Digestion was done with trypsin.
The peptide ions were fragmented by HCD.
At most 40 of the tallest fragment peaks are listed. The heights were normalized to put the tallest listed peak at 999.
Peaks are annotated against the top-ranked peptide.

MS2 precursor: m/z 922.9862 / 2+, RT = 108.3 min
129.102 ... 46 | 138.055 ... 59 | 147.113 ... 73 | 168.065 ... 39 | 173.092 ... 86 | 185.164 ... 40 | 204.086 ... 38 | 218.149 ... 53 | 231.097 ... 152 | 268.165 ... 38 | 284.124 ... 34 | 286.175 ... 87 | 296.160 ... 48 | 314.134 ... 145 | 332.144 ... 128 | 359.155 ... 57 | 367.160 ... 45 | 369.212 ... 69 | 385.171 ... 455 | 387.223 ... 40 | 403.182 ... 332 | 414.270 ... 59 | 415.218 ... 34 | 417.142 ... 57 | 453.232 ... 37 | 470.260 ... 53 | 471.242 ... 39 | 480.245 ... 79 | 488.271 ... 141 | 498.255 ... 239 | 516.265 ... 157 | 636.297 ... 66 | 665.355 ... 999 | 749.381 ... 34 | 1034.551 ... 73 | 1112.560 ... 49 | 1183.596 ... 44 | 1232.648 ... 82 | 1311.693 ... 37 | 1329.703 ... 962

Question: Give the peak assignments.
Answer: {"y1-H2O": 129.10, "y1": 147.11, "internal-TA": 173.09, "y2": 218.15, "b2": 231.10, "internal-TAL-H2O": 268.17, "internal-TAL": 286.18, "internal-PPT": 296.16, "b3-H2O": 314.13, "b3": 332.14, "b4-H2O": 385.17, "b4": 403.18, "internal-ETAL": 415.22, "a5": 488.27, "b5-H2O": 498.26, "b5": 516.27, "internal-PPTPQD": 636.30, "y12^2": 665.36, "y9": 1034.55, "y11": 1232.65, "y12-H2O": 1311.69, "y12": 1329.70}

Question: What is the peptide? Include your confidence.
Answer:
- TETALPPTPQDISYLAK (prob. 99%)